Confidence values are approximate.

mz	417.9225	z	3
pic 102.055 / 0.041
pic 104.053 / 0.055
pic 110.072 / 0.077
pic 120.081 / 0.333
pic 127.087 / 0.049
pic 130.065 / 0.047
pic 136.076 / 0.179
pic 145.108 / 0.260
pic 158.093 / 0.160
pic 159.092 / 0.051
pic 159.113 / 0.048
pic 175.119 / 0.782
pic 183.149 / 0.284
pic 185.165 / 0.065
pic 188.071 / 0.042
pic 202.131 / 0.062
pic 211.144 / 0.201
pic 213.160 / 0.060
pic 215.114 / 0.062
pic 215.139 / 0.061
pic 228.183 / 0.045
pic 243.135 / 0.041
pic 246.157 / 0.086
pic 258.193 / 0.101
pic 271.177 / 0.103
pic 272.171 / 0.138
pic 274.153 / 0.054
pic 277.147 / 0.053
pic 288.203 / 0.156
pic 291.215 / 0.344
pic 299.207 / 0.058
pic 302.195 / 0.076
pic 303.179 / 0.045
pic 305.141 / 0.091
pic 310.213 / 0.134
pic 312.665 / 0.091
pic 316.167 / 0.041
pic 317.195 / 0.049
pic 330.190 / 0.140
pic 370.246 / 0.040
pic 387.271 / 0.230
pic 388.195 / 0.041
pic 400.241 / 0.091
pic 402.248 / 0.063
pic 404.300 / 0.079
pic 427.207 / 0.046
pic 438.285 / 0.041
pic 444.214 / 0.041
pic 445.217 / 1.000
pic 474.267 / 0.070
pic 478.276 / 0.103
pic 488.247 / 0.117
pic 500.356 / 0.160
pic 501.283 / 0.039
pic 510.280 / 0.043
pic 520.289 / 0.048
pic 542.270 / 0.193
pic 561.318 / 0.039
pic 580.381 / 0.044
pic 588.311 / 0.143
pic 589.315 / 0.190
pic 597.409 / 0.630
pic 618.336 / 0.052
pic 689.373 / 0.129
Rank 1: (+144.10)-GQDPIPIVLR
Posterior probability: 99%
Modified residues: an iTRAQ 4-plex tag on the N-terminus | Formula: C54[13C]3H98N15[15N]O15 | Theoretical neutral mass: 1250.7469 Da | Share of listed intensity explained: 58% | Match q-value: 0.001 | Cleavage: one end was not made by the enzyme | Residues the ladder does not order: none
Peak identities: {"intact tag": 145.108, "y1-NH3": 158.093, "y1": 175.119, "int PI-CO": 183.149, "int IV-CO": 185.165, "b1": 202.131, "int PI": 211.144, "int IV": 213.160, "y2-NH3": 271.177, "y2": 288.203, "y5²⁺": 299.207, "a2": 302.195, "int PIV": 310.213, "b2": 330.190, "y3-NH3": 370.246, "y3": 387.271, "b3-H2O": 427.207, "b3": 445.217, "y4": 500.356, "b4": 542.270, "y5-NH3": 580.381, "y5": 597.409}

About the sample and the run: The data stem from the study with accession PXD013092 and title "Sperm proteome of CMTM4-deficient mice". Organism(s): Mus musculus. Experimental condition: material: sperm; itraq mix: Cmtm4 knockout and wild type. The digesting enzyme was trypsin. Acquisition was done on Q Exactive.